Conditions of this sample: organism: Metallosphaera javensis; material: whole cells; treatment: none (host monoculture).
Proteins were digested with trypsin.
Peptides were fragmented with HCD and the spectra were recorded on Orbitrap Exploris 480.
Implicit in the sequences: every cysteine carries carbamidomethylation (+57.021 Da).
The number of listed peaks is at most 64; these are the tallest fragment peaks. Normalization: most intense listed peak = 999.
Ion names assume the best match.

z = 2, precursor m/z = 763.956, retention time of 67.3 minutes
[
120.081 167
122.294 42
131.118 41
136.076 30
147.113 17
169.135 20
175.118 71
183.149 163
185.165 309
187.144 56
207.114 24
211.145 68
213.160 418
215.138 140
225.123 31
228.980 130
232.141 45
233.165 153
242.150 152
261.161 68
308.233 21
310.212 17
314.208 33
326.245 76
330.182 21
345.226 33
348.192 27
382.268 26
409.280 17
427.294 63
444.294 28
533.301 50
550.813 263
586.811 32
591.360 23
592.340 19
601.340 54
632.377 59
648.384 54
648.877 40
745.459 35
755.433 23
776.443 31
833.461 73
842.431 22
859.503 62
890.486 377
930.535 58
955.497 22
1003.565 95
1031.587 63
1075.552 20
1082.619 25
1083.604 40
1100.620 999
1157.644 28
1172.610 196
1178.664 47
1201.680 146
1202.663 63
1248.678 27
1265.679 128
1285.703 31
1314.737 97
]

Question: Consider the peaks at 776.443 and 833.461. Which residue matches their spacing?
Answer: The observed gap, 57.018, agrees with the residue mass of glycine (G), 57.021.

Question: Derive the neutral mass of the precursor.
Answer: 1525.897 Da, calculated as (m/z − 1.00728) × 2.

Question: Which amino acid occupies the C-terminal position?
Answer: R = arginine.

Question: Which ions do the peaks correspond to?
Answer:
120.081	imm. F
175.118	y1+
183.149	internal PI-CO
185.165	a2+
187.144	internal LT-CO
211.145	internal PI
213.160	b2+
215.138	internal LT
232.141	y2+
308.233	b3-H2O+
314.208	internal VLT
326.245	b3+
345.226	y3+
409.280	b4-H2O+
427.294	b4+
444.294	y4+
550.813	y11++
591.360	y5+
592.340	y12-H2O++
601.340	y12++
648.384	y6+
648.877	y13-H2O++
755.433	precursor-NH3++
776.443	y7+
833.461	y8+
890.486	y9+
1003.565	y10+
1083.604	b11+
1100.620	y11+
1201.680	y12+
1314.737	y13+

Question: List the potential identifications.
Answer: LVLTPIGGQGFVIGR, very high
Probable second peptide in the scan: FISFTANLVSTGLR (2+, m/z 763.42): b2+ 261.161, b3+ 348.192, y5+ 533.301, y6+ 632.377, y7+ 745.459, y8+ 859.503, y9+ 930.535, y10+ 1031.587, y12+ 1265.679